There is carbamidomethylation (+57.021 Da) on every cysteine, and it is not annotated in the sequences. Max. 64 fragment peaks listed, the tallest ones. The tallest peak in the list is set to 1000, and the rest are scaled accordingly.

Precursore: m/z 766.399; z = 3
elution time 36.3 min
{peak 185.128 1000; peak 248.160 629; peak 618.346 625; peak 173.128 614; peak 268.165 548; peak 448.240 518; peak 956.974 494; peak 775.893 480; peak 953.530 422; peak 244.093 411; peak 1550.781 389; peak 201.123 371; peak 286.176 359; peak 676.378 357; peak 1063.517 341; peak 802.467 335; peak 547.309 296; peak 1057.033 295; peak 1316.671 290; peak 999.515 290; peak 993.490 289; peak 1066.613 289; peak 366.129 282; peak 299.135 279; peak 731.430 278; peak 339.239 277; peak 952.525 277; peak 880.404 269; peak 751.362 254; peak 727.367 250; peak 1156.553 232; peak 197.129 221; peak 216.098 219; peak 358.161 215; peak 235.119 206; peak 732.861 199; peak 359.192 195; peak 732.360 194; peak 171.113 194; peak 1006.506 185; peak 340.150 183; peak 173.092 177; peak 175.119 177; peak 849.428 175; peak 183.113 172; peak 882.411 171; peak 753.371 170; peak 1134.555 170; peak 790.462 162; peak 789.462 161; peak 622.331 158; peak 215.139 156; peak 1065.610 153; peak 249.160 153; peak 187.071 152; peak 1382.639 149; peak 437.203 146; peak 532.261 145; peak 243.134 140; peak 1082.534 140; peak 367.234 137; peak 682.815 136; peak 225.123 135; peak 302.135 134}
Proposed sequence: IATVTNFPHGNDDIAIAVAETK
Est. probability: 0.99
Modified residues: none; Theoretical neutral mass: 2296.1699 Da; Share of listed intensity explained: 56%; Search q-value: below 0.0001; Protein match: Deoxyribose-phosphate aldolase (deoC, B6ENG3); Organism: Aliivibrio salmonicida; Residues whose order the peaks leave open: I1-A2, T5-N6, G10-D13, A19-E20, T21-K22
Interpreted peaks:
- 171.113: int. AV
- 173.092: int. AT
- 173.128: int. TV-CO
- 183.113: int. TV-H2O
- 185.128: b(2)
- 201.123: int. TV
- 216.098: int. TN
- 235.119: int. PH
- 248.160: y(2)
- 268.165: b(3)-H2O
- 286.176: b(3)
- 302.135: int. AET
- 359.192: y(3)-H2O
- 367.234: b(4)-H2O
- 448.240: y(4)
- 547.309: y(5)
- 618.346: y(6)
- 682.815: b(13)-H2O^2
- 727.367: y(14)^2
- 731.430: y(7)
- 775.893: y(15)^2
- 802.467: y(8)
- 849.428: y(16)^2
- 956.974: y(18)^2
- 1006.506: y(19)^2
- 1057.033: y(20)^2
- 1316.671: y(13)
- 1382.639: b(13)
- 1550.781: y(15)
Probably co-isolated: GEGMYLEGFAEAEK/2 at m/z 765.84, with b(2) 187.071, b(3) 244.093, y(7) 751.362, y(8) 880.404, y(9) 993.490, y(10) 1156.553

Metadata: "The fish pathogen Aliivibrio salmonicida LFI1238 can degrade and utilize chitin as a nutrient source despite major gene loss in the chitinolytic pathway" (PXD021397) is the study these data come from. Species sampled: Aliivibrio salmonicida LFI1238. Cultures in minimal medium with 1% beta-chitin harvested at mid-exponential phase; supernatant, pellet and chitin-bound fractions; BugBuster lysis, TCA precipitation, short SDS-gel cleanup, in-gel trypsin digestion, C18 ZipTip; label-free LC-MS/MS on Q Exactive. Recorded for this sample: strain: LFI1238; medium: minimal medium with 1% beta-chitin as sole carbon source; time: mid-exponential phase. Protein cleavage by trypsin. Acquisition details: instrument Q Exactive, fragmentation HCD.